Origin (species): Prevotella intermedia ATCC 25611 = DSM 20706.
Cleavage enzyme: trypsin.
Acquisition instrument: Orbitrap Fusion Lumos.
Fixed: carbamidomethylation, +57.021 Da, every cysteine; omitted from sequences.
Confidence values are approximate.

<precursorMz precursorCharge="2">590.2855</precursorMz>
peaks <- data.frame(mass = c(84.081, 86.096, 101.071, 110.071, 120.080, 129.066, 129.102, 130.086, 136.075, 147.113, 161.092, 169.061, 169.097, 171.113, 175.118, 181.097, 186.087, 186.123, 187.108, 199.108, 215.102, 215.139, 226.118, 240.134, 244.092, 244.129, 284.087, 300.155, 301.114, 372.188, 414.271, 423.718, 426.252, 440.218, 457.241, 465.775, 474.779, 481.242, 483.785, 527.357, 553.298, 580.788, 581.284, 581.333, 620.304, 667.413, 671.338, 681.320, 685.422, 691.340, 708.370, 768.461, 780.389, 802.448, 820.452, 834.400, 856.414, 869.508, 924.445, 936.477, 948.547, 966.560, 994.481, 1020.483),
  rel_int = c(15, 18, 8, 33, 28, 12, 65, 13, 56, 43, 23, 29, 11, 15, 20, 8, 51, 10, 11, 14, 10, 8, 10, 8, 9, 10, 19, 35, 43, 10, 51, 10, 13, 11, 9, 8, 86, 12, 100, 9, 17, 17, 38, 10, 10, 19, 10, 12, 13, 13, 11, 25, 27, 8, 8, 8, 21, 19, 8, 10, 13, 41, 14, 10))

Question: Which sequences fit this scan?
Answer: GQDVVDKNYAA, 99%

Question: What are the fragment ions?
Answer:
- imm. K-NH3, 84.081
- imm. Q, 101.071
- imm. Y, 136.075
- y2, 161.092
- b2-NH3, 169.061
- b2, 186.087
- b3-NH3, 284.087
- b3, 301.114
- int. VDKN, 457.241
- b5-H2O, 481.242
- parent-H2O(2+), 581.284
- y6, 681.320
- y7, 780.389
- b8, 856.414
- y9, 994.481

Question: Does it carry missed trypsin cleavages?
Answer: The number of missed sites is 1: after K7.

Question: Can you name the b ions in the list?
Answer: b2, b3 and b8.